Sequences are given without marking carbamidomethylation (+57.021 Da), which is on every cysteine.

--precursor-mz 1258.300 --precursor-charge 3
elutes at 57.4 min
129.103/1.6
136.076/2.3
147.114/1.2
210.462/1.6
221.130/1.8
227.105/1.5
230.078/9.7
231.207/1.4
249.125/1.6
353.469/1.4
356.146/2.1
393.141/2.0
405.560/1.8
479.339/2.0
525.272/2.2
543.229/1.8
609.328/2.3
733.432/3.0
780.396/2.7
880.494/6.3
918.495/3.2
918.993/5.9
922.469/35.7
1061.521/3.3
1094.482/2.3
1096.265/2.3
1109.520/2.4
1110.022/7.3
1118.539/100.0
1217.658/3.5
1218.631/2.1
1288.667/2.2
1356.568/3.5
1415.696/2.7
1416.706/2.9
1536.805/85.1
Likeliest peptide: KEKIPKYVEFM(ox)KDNYPPSFKYEDFGPLFTAK - tentative
Precursor neutral mass: 3771.878 Da
Peak identities:
129.103/1.6 y1-H2O+
136.076/2.3 immonium Y
147.114/1.2 y1+
210.462/1.6 n/a
221.130/1.8 internal-FT-CO
227.105/1.5 n/a
230.078/9.7 internal-DN
231.207/1.4 n/a
249.125/1.6 internal-FT
353.469/1.4 n/a
356.146/2.1 n/a
393.141/2.0 internal-DNY
405.560/1.8 n/a
479.339/2.0 n/a
525.272/2.2 n/a
543.229/1.8 n/a
609.328/2.3 n/a
733.432/3.0 y7+
780.396/2.7 n/a
880.494/6.3 y8+
918.495/3.2 n/a
918.993/5.9 n/a
922.469/35.7 y16++
1061.521/3.3 n/a
1094.482/2.3 n/a
1096.265/2.3 n/a
1109.520/2.4 y19-H2O++
1110.022/7.3 y19-NH3++
1118.539/100.0 y19++
1217.658/3.5 n/a
1218.631/2.1 n/a
1288.667/2.2 n/a
1356.568/3.5 n/a
1415.696/2.7 n/a
1416.706/2.9 n/a
1536.805/85.1 n/a

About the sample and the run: The material is from Homo sapiens. Fragmentation type: HCD.